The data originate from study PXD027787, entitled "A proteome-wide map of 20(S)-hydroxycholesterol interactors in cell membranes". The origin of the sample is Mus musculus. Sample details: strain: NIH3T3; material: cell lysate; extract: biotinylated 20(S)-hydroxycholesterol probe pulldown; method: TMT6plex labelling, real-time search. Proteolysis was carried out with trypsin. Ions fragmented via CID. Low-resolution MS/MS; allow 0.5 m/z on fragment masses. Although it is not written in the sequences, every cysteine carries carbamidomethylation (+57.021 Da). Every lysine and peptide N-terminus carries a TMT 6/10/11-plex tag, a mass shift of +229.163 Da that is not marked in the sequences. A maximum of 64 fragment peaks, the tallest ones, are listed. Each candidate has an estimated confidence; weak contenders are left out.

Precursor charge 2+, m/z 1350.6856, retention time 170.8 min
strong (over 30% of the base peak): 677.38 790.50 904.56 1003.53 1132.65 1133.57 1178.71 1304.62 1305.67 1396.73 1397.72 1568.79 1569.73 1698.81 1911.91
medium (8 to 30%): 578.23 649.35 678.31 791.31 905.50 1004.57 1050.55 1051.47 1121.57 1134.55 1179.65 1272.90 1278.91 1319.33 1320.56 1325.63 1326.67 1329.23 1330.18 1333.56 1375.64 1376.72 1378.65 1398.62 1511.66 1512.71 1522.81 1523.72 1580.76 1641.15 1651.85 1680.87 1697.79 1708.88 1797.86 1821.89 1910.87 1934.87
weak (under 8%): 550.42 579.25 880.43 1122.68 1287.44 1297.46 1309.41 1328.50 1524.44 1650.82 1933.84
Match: SCTVLNVEGDAFGAGLLQSYVDR 90%
Modified residues: only the fixed ones | Mass error: +5.1 ppm | Explained intensity: 62% | Bond coverage: 14 of 22 | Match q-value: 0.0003 | Neutral mass: 2699.357 Da | Residues whose order the peaks leave open: S1-T3, G15-L16, Q18-R23
What each peak is:
b10 1304.62
b10 isotope 1305.67
y13 1396.73
b8 1132.65
b7 1003.53
b8 isotope 1133.57
b6 904.56
b5 790.50
y11 1178.71
y15 1568.79
b4 677.38
y11 isotope 1179.65
y16 1697.79
b6 isotope 905.50
b7 isotope 1004.57
y16-17 1680.87
y12 1325.63
b11 1375.64
b12 1522.81
b3 578.23
y9 1050.55
b4 isotope 678.31
y10 1121.57
b5 isotope 791.31
a4 649.35
y18 1910.87
b11 isotope 1376.72
y14 isotope 1512.71
y14 1511.66
y13-18 1378.65
y7 880.43
y10 isotope 1122.68
b10-17 1287.44
b17 1933.84
b14 1650.82
a3 550.42